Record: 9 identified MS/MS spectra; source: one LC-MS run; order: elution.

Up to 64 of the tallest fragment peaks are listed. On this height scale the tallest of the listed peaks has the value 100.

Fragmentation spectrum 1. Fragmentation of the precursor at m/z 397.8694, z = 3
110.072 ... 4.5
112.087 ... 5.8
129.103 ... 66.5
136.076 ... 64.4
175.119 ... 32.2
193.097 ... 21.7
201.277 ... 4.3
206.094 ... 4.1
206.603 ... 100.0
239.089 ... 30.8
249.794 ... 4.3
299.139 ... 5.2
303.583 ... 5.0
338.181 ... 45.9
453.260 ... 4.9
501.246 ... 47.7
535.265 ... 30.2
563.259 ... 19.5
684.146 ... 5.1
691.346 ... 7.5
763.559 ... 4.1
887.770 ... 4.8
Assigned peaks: 175.119 y1 +R, 338.181 y2 +Y, 501.246 y3 +Y, 563.259 b5, 691.346 b6 +K, 193.097 a2, 535.265 a5, 112.087 imm. R-NH3, 136.076 imm. Y
What it could be:
1) GYRGEKYYR 0.99
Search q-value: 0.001

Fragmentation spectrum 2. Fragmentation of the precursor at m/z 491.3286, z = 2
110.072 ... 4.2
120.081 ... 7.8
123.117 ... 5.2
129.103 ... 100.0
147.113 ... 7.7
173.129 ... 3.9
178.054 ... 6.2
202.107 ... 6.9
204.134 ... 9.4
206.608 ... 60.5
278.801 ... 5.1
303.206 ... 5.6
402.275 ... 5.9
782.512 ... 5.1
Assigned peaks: 147.113 y1 +K, 204.134 y2 +G, 303.206 y3 +V, 402.275 y4 +V, 782.512 y8, 129.103 y1-H2O
What it could be:
1) AKGPLIVVGK 0.90
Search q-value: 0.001

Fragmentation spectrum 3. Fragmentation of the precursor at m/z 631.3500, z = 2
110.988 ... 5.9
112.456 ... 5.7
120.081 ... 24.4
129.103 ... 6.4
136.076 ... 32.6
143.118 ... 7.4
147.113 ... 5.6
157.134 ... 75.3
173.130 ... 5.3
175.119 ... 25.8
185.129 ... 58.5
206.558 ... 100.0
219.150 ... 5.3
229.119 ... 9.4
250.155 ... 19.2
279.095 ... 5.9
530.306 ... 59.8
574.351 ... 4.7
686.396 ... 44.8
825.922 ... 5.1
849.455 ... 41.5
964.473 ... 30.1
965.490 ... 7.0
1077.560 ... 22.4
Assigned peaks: 175.119 y1 +R, 530.306 y6, 686.396 y8 +GV, 849.455 y9 +Y, 964.473 y10 +D, 1077.560 y11 +L, 185.129 b2 +AI, 157.134 a2, 229.119 int LD, 279.095 int DY, 136.076 imm. Y
What it could be:
1) AILDYGVGAGAVR 0.99
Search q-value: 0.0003

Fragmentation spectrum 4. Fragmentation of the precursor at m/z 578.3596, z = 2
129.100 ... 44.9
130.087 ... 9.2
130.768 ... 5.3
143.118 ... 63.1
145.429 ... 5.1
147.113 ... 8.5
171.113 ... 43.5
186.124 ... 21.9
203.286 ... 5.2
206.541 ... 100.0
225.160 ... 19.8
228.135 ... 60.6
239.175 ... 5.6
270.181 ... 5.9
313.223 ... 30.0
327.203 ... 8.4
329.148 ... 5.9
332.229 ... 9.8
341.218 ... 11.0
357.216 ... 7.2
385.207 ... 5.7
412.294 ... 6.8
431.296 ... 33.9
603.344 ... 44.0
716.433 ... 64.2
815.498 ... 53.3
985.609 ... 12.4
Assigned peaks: 147.113 y1 +K, 332.229 y3 +GK, 431.296 y4 +V, 603.344 y6 +GD, 716.433 y7 +I, 815.498 y8 +V, 985.609 y10 +GL, 171.113 b2 +GL, 228.135 b3 +G, 341.218 b4 +L, 130.087 y1-NH3, 143.118 a2, 313.223 a4, 186.124 int GK, 270.181 int GLV, 329.148 int GDVG, 385.207 int VIGD
What it could be:
1) GLGLVIGDVGKK 0.99
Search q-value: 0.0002

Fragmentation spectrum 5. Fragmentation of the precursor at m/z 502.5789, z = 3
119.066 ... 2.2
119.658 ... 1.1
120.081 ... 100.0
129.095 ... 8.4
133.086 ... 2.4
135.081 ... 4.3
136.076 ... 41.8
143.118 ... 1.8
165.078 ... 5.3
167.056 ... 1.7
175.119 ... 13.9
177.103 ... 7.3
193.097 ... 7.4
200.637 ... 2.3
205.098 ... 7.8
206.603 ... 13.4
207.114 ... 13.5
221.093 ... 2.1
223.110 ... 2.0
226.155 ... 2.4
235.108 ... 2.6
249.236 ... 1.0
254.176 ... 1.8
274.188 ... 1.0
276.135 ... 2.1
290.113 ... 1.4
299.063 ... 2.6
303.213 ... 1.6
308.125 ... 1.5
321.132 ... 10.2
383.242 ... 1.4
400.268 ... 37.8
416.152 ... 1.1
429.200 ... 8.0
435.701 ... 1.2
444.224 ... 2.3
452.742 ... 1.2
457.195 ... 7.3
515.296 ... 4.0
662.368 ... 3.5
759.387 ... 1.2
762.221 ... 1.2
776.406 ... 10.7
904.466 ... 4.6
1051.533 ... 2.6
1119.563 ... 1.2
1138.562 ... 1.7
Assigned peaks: 175.119 y1 +R, 303.213 y2 +K, 400.268 y3 +P, 200.637 y3++, 515.296 y4 +D, 662.368 y5 +F, 776.406 y6 +N, 904.466 y7 +Q, 452.742 y7++, 1051.533 y8 +F, 1138.562 y9 +S, 205.098 b2 +FG, 383.242 y3-NH3, 759.387 y6-NH3, 444.224 y7-NH3++, 177.103 a2, 193.097 int GY-CO, 207.114 int SF-CO, 221.093 int GY, 226.155 int PK, 235.108 int SF, 276.135 int FQ, 290.113 int GYS-H2O, 308.125 int GYS, 120.081 imm. F, 136.076 imm. Y
What it could be:
1) FGYSFQNFDPKR 0.99
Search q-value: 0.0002

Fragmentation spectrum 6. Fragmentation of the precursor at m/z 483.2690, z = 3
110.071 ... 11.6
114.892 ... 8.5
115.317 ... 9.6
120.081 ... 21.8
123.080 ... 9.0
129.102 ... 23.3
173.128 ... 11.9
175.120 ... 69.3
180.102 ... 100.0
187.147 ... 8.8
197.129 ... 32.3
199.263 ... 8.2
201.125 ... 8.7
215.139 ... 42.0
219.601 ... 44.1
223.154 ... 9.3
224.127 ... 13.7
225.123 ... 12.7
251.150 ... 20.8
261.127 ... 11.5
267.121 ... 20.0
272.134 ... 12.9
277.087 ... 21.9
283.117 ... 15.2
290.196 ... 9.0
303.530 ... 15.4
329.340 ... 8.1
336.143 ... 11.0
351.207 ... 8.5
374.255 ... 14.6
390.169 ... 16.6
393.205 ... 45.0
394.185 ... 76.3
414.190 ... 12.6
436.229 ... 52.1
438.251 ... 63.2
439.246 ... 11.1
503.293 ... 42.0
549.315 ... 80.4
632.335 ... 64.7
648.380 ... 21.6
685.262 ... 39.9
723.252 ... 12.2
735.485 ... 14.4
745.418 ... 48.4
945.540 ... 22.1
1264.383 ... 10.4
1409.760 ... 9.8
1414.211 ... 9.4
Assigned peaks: 175.120 y1 +R, 374.255 y3 +AK, 503.293 y4 +E, 632.335 y5 +E, 745.418 y6 +L, 945.540 y8 +SL, 261.127 b2 +LM[+15.9949], 390.169 b3 +E, 197.129 b2-CH4SO
What it could be:
1) LM[+15.9949]ELSLLEEAKR 0.99
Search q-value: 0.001

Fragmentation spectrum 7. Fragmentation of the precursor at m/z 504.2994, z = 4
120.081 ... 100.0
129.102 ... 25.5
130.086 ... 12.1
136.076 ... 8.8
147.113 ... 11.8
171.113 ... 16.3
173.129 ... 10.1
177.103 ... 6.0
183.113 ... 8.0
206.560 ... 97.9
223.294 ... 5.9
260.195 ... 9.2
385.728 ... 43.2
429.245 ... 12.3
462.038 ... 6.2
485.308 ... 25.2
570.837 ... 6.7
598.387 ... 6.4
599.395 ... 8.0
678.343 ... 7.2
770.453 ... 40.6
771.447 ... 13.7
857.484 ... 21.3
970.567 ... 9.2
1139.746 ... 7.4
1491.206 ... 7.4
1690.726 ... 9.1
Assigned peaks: 147.113 y1 +K, 770.453 y6, 385.728 y6++, 857.484 y7 +S, 429.245 y7++, 970.567 y8 +L, 570.837 y10++ +GI, 485.308 b5, 598.387 b6 +I, 129.102 y1-H2O, 130.086 y1-NH3, 171.113 int IG, 120.081 imm. F
What it could be:
1) KVIGSIEFGILSPQEIRK 0.90
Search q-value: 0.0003

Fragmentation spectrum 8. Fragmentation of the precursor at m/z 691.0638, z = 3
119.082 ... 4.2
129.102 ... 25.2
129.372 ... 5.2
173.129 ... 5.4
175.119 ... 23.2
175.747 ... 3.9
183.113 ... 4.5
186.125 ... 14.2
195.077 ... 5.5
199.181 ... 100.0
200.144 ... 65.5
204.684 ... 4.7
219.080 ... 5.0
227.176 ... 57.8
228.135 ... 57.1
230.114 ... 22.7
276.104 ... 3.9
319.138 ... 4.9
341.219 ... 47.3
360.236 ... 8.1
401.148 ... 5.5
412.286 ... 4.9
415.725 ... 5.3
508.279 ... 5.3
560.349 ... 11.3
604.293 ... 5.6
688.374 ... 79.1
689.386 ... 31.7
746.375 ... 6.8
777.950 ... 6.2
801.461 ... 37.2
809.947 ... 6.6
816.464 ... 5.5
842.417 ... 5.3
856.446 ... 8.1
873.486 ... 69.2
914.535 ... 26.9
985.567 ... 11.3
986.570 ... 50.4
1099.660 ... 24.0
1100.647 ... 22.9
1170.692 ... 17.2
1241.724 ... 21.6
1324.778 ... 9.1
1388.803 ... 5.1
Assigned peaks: 360.236 y3 +RGK, 560.349 y5 +SI, 816.464 y7 +QQ, 873.486 y8 +G, 986.570 y9 +L, 1099.660 y10 +L, 1170.692 y11 +A, 1241.724 y12 +A, 227.176 b2 +IL, 341.219 b3 +N, 129.102 y1-H2O, 186.125 y2-H2O, 199.181 a2, 219.080 int M[+15.9949]A, 228.135 int LN, 230.114 int TQ
What it could be:
1) ILNITQM[+15.9949]AALLGQQSIRGK 0.99
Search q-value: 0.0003

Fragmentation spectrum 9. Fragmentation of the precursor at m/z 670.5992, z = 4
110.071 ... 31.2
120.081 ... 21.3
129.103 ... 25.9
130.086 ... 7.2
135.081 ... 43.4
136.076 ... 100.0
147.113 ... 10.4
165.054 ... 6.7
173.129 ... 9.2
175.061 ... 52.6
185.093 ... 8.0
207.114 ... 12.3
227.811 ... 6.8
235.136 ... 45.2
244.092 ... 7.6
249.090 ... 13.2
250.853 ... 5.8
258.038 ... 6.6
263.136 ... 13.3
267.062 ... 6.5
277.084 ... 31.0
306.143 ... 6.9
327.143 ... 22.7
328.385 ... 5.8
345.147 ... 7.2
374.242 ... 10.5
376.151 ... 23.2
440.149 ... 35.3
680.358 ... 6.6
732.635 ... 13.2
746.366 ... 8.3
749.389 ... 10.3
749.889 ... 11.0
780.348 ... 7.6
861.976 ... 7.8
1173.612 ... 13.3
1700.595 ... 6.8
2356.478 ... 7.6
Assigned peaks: 147.113 y1 +K, 374.242 y3 +NL, 746.366 y6 +NEE, 1173.612 y10, 680.358 y12++ +SV, 861.976 y15++ +LLH, 277.084 b2 +M[+15.9949]E, 440.149 b3 +Y, 129.103 y1-H2O, 130.086 y1-NH3, 376.151 b3-CH4SO, 249.090 a2, 244.092 int NE, 306.143 int YAA, 110.071 imm. H, 136.076 imm. Y
What it could be:
1) M[+15.9949]EYVYAALLLHSVGKEINEENLK 0.90
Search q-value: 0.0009

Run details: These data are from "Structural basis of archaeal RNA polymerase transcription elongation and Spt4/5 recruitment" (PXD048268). Species sampled: Pyrococcus furiosus. Experimental condition: material: His-tag affinity eluate from cell lysate; genotype: His-tagged rpoD (RNA polymerase subunit D); treatment: pulldown bait: His-tagged RNA polymerase; time: 12 hours growth; medium: half-strength SME with yeast extract, peptone, pyruvate; setting: 95 °C, anaerobic. Proteolytic enzyme: trypsin. Instrument | Q Exactive HF.